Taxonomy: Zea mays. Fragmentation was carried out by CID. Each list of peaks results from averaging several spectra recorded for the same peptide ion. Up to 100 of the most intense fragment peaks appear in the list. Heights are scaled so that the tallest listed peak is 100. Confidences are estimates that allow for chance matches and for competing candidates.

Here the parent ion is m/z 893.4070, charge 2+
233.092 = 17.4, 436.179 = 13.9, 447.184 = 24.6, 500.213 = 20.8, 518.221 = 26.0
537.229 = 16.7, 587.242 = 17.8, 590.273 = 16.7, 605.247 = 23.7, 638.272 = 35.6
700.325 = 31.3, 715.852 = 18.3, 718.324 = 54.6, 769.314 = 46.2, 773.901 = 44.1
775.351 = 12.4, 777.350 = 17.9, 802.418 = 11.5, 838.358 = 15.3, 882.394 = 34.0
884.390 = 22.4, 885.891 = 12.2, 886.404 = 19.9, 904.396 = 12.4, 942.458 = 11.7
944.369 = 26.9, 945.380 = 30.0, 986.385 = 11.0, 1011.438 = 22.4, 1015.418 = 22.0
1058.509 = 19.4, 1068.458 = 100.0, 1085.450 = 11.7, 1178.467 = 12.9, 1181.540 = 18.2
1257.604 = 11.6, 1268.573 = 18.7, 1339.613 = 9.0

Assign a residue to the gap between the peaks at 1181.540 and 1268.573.
With a residue mass of 87.032, serine (S) matches the gap of 87.033.

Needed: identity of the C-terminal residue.
That is lysine (K).

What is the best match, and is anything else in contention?
TMVDASLGEIMTTC(+57.02)EK [confident, 99%]

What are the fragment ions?
b2 = 233.092, y3 = 436.179, b4 = 447.184, b5-18 = 500.213, b5 = 518.221, y4 = 537.229, b6-18 = 587.242, b6 = 605.247, y5 = 638.272, b7-18 = 700.325, b7 = 718.324, y6 = 769.314, b8 = 775.351, y14^2 = 777.350, y7 = 882.394, precursor-18^2 = 884.390, b9 = 904.396, y8 = 1011.438, y9 = 1068.458, y10 = 1181.540, y11 = 1268.573, y12 = 1339.613